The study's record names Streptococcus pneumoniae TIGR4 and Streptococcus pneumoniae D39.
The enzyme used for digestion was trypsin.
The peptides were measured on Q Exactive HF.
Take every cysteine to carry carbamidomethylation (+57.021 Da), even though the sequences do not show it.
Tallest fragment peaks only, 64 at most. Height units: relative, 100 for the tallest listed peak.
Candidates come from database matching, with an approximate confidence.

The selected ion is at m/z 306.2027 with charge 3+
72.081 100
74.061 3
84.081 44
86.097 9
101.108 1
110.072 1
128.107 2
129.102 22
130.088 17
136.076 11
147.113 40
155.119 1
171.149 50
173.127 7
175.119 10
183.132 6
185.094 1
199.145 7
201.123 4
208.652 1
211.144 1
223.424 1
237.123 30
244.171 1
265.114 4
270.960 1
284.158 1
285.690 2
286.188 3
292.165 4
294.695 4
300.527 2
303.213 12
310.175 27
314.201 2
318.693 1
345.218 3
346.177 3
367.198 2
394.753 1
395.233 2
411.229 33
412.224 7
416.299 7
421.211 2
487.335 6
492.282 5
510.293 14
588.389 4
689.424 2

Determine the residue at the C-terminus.
R = arginine.

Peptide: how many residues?
The peptide is 8 residues long.

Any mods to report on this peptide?
No, none to report.

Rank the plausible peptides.
KVTTAIKR
Conf.: very high

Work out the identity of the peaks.
175.119 → y1
303.213 → y2
416.299 → y3
208.652 → y3^2
487.335 → y4
244.171 → y4^2
588.389 → y5
294.695 → y5^2
689.424 → y6
345.218 → y6^2
394.753 → y7^2
286.188 → y2-17
285.690 → y5-18^2
211.144 → b2-17
101.108 → a1
300.527 → parent-17^3
72.081 → V immonium
74.061 → T immonium
84.081 → K-17 immonium
86.097 → L/I immonium

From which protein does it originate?
Small ribosomal subunit protein bS18 (rpsR, Q04JL0, Streptococcus pneumoniae), residues 59 to 66.

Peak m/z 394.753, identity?
The m/z 394.753 peak is y7^2, meaning the last 7 residues (VTTAIKR), charge 2+.